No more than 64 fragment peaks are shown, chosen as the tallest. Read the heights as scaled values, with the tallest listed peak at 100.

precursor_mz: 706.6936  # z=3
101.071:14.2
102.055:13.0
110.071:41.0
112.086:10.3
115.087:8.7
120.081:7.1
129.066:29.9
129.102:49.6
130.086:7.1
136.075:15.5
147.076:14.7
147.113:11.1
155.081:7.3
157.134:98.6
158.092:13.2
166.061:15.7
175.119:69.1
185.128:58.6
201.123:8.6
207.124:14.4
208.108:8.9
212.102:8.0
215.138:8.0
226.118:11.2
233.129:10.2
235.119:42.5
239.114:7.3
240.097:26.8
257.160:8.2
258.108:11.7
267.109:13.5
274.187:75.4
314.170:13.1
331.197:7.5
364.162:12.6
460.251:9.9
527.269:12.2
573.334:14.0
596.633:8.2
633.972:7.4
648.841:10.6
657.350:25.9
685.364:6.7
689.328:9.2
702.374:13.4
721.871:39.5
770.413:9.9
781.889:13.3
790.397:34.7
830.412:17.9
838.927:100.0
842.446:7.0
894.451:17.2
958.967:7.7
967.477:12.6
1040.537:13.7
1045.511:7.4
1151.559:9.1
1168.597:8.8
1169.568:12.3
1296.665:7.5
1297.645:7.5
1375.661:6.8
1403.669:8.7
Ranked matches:
- ALEQPHEQQAQRELGEVR: 99%
Elemental formula: C88H144N30O31; Calculated monoisotopic mass: 2117.0614 Da; Precursor mass error: -1.1 ppm; Matched intensity: 71%; Bond coverage: 11 of 17; Measured neutral mass: 2117.059 Da
Peak labels: 175.12: y_1, 274.19: y_2, 460.25: y_4, 573.33: y_5, 702.37: y_6, 657.35: y_11++, 721.87: y_12++, 790.40: y_13++, 838.93: y_14++, 967.48: y_16++, 185.13: b_2, 314.17: b_3, 158.09: y_1-NH3, 257.16: y_2-NH3, 1168.60: y_10-NH3, 1296.67: y_11-NH3, 648.84: y_11-NH3++, 781.89: y_13-NH3++, 830.41: y_14-NH3++, 958.97: y_16-NH3++, 157.13: a_2, 207.12: int PH-CO, 226.12: int QP, 235.12: int PH, 239.11: int HE-CO, 240.10: int EQ-H2O, 258.11: int EQ, 267.11: int HE, 364.16: int PHE, 101.07: imm Q, 102.06: imm E, 110.07: imm H, 112.09: imm R-NH3

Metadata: Ions fragmented via HCD. Sample: chemically synthesised peptides.